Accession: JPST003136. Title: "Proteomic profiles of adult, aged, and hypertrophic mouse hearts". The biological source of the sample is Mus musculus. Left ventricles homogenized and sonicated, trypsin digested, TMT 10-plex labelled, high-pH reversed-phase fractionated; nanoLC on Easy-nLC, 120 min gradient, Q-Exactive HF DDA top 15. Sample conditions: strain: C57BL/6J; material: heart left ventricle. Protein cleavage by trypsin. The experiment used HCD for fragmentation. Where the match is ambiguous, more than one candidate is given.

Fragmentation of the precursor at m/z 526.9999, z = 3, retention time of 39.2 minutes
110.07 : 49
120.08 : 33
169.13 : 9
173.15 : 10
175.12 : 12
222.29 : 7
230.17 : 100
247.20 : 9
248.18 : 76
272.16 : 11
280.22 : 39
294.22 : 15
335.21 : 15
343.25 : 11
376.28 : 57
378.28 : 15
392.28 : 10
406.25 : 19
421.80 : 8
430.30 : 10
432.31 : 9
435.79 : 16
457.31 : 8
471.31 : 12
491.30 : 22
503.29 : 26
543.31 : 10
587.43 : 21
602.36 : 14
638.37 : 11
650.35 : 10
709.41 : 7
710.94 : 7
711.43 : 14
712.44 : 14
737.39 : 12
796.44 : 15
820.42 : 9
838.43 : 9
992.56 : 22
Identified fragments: 376.28 = y1, 491.30 = y2, 638.37 = y3, 709.41 = y4, 796.44 = y5, 992.56 = y7, 587.43 = b1, 294.22 = b1(2+), 392.28 = b3(2+), 435.79 = b4(2+), 471.31 = b5(2+), 602.36 = b7(2+), 120.08 = imm. F, 230.17 = whole tag
Interpretation: (+229.16)-K(+229.16)PVSAFN(+0.98)K(+229.16) (confidence 99%)
PTMs: a TMT 6/10/11-plex tag on the N-terminus, a TMT 6/10/11-plex tag on K1, deamidation on N7 and a TMT 6/10/11-plex tag on K8
Chemical formula: C65[13C]12H126N13[15N]3O18
Calculated mass: 1577.9750 Da
Backbone bonds with an ion: 6 of 7
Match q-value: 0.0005
Protein's organism: Mus musculus
Residues whose order the peaks leave open: P2-V3